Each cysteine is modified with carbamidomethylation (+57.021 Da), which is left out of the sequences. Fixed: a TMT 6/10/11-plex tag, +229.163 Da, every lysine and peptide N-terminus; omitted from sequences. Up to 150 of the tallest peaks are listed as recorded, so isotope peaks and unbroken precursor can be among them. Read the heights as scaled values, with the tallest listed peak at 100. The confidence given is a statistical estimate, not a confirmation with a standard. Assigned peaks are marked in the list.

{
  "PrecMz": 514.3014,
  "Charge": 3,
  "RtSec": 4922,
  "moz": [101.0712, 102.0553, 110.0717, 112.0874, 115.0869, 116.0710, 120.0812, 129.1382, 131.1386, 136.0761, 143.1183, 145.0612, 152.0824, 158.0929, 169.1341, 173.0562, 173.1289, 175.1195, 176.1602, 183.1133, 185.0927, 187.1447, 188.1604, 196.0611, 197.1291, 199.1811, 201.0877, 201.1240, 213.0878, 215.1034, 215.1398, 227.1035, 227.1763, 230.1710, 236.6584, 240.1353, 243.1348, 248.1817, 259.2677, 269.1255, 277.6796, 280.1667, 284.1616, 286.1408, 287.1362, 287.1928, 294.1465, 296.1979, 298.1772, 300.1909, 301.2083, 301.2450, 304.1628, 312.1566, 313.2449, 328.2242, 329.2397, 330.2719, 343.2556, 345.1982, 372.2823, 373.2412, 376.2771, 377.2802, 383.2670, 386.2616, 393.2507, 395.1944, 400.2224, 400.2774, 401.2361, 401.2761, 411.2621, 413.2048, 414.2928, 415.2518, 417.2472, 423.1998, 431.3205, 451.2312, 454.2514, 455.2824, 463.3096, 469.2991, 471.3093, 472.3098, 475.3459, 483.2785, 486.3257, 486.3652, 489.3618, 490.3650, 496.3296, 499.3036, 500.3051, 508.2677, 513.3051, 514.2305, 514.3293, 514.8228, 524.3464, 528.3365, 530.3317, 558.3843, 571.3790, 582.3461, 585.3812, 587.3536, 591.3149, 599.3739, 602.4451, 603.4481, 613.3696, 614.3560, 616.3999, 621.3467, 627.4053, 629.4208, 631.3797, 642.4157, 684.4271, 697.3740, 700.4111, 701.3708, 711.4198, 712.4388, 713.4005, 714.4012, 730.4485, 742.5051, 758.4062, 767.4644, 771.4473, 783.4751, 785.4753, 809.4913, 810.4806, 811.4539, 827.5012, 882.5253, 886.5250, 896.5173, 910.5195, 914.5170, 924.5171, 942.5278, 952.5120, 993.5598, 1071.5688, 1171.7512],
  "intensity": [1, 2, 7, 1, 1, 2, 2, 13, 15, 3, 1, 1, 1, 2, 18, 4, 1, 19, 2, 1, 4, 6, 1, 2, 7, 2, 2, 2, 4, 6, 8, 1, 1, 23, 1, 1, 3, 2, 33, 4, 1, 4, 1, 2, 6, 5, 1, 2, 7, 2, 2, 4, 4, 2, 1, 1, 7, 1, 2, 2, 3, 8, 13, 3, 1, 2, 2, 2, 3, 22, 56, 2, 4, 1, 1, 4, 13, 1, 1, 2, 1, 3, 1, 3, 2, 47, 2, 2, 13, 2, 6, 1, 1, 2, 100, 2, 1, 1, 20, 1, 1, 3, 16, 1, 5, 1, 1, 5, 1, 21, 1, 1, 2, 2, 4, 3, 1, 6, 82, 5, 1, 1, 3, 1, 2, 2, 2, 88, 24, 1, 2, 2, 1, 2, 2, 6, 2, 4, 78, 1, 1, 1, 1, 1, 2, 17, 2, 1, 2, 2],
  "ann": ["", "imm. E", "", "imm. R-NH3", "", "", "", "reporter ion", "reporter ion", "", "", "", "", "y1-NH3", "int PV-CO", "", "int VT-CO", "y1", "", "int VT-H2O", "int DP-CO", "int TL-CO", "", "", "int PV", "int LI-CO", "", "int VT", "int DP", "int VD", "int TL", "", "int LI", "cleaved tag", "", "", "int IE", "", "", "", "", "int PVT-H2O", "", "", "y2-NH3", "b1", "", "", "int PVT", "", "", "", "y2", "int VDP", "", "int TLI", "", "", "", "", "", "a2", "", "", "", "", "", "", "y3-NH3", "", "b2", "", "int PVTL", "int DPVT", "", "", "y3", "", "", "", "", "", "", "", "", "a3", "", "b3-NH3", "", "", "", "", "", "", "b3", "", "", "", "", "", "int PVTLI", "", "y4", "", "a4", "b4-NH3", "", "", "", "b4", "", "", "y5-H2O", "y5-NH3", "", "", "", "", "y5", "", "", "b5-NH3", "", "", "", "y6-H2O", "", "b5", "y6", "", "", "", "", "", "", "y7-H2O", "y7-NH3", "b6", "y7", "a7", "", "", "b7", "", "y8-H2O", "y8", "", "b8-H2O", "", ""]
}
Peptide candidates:
1. GNVVDPVTLIER (confidence 99%)
Formula: C65[13C]4H118N17[15N]O21
Error: +0.0 ppm
Backbone bonds with an ion: 11 of 11
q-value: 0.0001
Taxon: Bacillus subtilis
Neutral mass: 1539.882 Da
Stretches of unproven order: none

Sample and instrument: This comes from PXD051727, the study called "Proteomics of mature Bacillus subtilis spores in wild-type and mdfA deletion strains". The biological material was derived from Bacillus subtilis PY79. Sample details: strain: PY79; material: mature spores; extract: high pH reversed-phase peptide fraction; fraction: 3. Digested with trypsin. These spectra were measured on Orbitrap Fusion.